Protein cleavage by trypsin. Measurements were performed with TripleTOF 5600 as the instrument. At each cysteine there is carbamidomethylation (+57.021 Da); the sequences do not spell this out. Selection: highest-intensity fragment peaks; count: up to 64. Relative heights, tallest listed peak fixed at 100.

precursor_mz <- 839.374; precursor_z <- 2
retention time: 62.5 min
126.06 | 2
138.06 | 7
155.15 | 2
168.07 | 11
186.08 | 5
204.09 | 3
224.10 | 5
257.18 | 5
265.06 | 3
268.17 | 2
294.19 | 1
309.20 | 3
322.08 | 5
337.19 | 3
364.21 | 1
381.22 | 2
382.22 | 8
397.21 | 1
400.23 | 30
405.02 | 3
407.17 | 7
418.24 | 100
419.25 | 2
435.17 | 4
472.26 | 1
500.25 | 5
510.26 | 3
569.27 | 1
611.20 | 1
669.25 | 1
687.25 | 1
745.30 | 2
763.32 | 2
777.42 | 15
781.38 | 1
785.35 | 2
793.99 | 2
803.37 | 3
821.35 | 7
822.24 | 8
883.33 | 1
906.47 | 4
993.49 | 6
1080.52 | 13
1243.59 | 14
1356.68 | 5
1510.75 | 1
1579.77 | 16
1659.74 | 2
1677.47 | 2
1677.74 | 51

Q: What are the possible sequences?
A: S(+79.97)PGLYSSEPGLESFK, 99%

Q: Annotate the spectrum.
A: b3-H3PO4 at 224.10 | b2 at 265.06 | internal PGL at 268.17 | y2 at 294.19 | b3 at 322.08 | b4-H3PO4 at 337.19 | y3 at 381.22 | a4 at 407.17 | b4 at 435.17 | b5-H3PO4 at 500.25 | y4 at 510.26 | y7 at 777.42 | b8-H3PO4 at 803.37 | b8-H2O at 883.33 | y8 at 906.47 | y9 at 993.49 | y10 at 1080.52 | y11 at 1243.59 | y12 at 1356.68 | y14 at 1510.75 | precursor at 1677.74